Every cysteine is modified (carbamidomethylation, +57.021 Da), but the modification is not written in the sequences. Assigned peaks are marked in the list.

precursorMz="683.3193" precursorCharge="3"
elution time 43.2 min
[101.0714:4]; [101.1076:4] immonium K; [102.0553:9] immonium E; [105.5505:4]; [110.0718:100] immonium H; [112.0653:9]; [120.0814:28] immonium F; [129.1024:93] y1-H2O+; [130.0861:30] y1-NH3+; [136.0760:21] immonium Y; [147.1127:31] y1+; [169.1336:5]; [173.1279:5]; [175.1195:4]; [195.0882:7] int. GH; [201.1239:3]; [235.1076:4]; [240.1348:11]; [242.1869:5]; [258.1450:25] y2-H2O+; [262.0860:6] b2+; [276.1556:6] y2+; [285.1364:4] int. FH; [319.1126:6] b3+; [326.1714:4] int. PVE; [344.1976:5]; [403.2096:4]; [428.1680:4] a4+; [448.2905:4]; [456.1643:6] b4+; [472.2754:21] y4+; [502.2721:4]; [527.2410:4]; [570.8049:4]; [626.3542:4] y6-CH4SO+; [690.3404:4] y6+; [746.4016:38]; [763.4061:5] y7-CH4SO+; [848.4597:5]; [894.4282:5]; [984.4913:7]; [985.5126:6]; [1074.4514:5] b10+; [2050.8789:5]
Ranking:
  M[Oxidation]NGHYGLGIDFHM[Oxidation]APVEK (90%)
PTMs: oxidation on M1 and oxidation on M13
Formula: C90H134N24O27S2
Calculated mass: 2046.9292 Da
Error: +3.4 ppm
Intensity explained: 74%
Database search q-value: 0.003
Source protein: Major outer sheath protein (TPE_2758, S5ZXI9)
Order not fixed by the main ion series: M1-N2, Y5-D10, F11-H12, M13-A14, P15-V16

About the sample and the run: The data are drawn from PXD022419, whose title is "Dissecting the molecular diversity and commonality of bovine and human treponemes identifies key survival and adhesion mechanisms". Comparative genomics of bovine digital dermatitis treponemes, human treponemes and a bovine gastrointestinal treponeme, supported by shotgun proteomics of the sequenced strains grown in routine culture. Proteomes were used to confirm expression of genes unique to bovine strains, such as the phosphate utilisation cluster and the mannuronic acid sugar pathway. Proteolysis was carried out with trypsin. The spectra were recorded on Q Exactive.